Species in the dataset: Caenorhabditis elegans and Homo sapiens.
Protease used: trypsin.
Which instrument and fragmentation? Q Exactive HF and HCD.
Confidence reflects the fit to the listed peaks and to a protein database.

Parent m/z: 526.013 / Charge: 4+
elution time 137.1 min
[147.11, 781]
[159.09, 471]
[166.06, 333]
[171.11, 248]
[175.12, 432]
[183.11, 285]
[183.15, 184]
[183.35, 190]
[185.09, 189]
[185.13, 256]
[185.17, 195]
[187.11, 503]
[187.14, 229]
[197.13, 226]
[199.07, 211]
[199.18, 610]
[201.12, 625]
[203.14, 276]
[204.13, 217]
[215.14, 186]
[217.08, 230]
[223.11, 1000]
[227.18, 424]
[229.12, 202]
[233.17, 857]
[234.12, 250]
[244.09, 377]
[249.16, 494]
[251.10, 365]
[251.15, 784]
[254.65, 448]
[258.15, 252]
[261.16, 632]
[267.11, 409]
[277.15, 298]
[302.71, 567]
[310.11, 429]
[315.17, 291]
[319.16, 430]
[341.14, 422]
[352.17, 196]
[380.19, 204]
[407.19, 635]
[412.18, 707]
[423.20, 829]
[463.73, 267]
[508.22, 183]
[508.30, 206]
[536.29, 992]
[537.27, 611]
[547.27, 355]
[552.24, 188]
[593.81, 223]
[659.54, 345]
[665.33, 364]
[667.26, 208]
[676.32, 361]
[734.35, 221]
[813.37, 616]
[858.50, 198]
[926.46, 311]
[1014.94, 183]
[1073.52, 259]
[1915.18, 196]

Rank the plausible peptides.
IHGDLESYIFLHELDGDK
Posterior probability: 0.99

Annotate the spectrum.
147.11 is y1; 319.16 is y3; 547.27 is y5; 676.32 is y6; 813.37 is y7; 407.19 is y7++; 926.46 is y8; 463.73 is y8++; 1073.52 is y9; 537.27 is y9++; 593.81 is y10++; 251.15 is b2; 423.20 is b4; 536.29 is b5; 665.33 is b6; 734.35 is b7-H2O; 310.11 is int HGD; 380.19 is int LHE

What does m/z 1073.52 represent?
The m/z 1073.52 peak is y9, meaning the last 9 residues (FLHELDGDK), charge 1+.

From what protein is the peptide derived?
Condensin complex subunit capg-1 (capg-1, G5EFJ4, Caenorhabditis elegans), residues 992 to 1009.